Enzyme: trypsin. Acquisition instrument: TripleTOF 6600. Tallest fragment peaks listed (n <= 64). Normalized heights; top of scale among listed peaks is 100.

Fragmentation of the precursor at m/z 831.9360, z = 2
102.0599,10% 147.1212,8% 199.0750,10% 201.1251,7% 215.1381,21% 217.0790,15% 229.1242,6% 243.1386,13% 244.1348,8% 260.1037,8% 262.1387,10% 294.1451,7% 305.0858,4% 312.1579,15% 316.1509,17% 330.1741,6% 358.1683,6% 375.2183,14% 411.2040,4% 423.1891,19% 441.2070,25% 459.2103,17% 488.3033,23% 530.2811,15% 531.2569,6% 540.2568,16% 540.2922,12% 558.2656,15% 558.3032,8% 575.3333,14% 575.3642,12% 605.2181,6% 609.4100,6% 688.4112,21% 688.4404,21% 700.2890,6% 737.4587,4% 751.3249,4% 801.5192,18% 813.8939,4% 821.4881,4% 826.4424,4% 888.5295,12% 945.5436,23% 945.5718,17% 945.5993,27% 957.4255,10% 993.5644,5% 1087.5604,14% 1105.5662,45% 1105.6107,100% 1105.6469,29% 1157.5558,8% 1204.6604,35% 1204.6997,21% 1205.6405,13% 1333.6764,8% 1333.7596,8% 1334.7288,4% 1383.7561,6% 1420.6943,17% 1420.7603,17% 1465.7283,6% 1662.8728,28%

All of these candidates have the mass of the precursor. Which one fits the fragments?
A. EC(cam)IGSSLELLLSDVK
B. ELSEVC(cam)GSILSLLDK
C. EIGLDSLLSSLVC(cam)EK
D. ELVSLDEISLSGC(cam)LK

The answer is B.

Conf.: 99%
Fragment ions: 262.1387 = y2 | 375.2183 = y3 | 488.3033 = y4 | 575.3333 = y5 | 688.4112 = y6 | 801.5192 = y7 | 888.5295 = y8 | 945.5718 = y9 | 1105.6107 = y10 | 1204.6604 = y11 | 1420.7603 = y13 | 243.1386 = b2 | 459.2103 = b4 | 558.3032 = y5-17 | 1087.5604 = y10-18 | 312.1579 = b3-18 | 540.2568 = b5-18 | 700.2890 = b6-18 | 957.4255 = b9-18 | 1157.5558 = b11-18 | 215.1381 = a2 | 201.1251 = internal-LS | 316.1509 = internal-SEV